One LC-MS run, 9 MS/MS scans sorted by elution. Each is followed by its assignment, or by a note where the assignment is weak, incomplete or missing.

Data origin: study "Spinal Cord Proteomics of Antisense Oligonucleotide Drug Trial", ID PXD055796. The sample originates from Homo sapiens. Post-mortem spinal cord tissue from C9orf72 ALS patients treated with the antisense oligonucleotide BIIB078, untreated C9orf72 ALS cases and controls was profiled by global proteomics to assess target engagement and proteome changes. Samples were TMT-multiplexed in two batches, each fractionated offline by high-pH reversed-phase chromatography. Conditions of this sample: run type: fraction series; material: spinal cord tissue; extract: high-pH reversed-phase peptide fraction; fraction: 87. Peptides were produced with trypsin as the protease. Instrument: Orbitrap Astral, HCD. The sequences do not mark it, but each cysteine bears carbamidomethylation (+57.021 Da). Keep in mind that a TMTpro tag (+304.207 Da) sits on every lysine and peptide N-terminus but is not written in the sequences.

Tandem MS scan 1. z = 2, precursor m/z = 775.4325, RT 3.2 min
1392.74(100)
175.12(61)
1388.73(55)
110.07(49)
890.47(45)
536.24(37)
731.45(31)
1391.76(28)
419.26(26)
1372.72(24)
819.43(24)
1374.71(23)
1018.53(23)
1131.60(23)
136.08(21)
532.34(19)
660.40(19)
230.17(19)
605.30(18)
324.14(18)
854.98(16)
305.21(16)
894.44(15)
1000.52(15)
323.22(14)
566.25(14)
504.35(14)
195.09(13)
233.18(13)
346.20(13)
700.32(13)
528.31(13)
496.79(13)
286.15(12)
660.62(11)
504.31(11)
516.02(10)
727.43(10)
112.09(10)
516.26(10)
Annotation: R-NH3 immonium (112.09), y1 (175.12), y2-NH3 (286.15), b1 (419.26), a2 (504.35), b2 (532.34), y6 (605.30), b3 (660.40), b4 (731.45), y8 (819.43), y9 (890.47), y10-H2O (1000.52), y10 (1018.53), y11 (1131.60)
Possible peptides:
* NIQATLGASSQR (99%)
Precursor mass error: -2.6 ppm | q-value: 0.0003

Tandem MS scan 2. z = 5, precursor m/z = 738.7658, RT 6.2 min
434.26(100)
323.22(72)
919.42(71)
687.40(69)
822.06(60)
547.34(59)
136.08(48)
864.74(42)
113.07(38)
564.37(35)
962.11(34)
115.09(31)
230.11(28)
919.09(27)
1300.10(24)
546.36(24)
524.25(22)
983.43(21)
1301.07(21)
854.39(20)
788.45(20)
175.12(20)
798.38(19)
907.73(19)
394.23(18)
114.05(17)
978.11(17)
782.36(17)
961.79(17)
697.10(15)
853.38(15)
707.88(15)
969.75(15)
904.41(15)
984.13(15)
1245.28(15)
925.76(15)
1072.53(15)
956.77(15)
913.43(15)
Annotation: -
Possible peptides: no peptide assigned

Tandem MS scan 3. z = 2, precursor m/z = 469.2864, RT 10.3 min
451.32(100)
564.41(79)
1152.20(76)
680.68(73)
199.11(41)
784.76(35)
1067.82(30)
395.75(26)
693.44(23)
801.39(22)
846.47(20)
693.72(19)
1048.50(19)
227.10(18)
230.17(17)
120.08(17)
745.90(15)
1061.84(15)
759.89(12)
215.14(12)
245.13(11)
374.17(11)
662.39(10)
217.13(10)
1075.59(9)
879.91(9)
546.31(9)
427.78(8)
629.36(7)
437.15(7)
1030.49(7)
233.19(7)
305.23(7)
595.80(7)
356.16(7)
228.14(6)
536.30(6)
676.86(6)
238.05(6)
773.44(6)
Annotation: -
Possible peptides: no reliable match

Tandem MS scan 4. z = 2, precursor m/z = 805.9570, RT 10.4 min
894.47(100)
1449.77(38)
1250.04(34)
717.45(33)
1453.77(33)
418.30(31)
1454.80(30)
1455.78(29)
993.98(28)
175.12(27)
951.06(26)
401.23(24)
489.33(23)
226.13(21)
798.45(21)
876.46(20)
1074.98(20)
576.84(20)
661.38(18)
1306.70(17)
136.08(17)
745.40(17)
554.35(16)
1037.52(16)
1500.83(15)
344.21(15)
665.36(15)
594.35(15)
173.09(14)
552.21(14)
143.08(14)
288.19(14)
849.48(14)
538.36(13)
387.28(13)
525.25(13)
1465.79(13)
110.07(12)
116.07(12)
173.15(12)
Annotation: -
Possible peptides: unassigned

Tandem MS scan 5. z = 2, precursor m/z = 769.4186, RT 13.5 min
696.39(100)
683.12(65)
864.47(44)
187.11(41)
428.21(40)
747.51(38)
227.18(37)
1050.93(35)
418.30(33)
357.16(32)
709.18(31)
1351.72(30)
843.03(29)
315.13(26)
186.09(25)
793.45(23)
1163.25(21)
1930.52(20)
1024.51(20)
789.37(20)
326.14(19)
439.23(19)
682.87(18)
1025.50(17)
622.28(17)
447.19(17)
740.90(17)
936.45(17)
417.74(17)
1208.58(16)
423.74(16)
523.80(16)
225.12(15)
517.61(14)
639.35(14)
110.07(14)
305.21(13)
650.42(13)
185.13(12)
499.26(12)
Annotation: y2 (187.11), cleaved tag (305.21), b1 (418.30), b3 (696.39), b4 (793.45), b5 (864.47), b6 (1024.51), b9 (1351.72)
Possible peptides:
* IYDPACLTIPA (50%)

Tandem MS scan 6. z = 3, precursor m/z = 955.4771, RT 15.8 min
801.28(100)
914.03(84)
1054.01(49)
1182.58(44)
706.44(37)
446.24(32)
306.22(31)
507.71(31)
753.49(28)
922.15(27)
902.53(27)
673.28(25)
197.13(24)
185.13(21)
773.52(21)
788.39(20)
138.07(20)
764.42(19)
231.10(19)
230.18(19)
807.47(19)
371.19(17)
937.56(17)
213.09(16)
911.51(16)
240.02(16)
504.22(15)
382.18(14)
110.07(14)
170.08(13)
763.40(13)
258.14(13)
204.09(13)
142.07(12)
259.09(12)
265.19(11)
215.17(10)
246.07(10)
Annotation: -
Possible peptides: not identified

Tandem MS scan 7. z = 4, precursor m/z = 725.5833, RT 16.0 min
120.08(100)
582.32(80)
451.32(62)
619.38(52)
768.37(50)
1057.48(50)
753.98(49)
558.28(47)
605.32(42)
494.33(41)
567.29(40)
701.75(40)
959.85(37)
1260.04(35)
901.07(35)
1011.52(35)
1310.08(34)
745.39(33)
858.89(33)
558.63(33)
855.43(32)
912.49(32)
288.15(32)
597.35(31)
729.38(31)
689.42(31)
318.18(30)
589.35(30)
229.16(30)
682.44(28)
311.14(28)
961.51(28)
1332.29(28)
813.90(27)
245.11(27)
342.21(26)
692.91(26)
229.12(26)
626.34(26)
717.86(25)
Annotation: F immonium (120.08), y2-H2O (288.15), b2 (567.29), y5 (605.32), y6 (768.37), y9 (1057.48)
Possible peptides:
* MMQEAMSAFPGIDEAMSYAEVMR (60%)

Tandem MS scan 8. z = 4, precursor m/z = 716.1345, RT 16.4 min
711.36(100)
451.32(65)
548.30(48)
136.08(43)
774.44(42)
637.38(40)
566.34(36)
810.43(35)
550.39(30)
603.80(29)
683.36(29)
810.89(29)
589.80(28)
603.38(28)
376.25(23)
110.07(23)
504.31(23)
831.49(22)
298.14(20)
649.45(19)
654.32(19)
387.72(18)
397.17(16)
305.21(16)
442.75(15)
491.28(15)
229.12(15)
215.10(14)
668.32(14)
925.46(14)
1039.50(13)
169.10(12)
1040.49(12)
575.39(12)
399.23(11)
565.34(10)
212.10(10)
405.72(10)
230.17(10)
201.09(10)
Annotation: -
Possible peptides: none found

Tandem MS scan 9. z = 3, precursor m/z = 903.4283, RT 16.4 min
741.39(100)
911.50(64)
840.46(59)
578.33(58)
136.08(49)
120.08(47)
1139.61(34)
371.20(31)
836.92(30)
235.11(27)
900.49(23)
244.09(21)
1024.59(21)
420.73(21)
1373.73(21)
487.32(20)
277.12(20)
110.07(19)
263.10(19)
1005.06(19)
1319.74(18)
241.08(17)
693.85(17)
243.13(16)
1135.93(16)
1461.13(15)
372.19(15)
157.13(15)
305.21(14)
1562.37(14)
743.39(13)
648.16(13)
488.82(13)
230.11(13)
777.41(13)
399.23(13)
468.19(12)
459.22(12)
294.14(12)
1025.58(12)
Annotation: -
Possible peptides: unidentified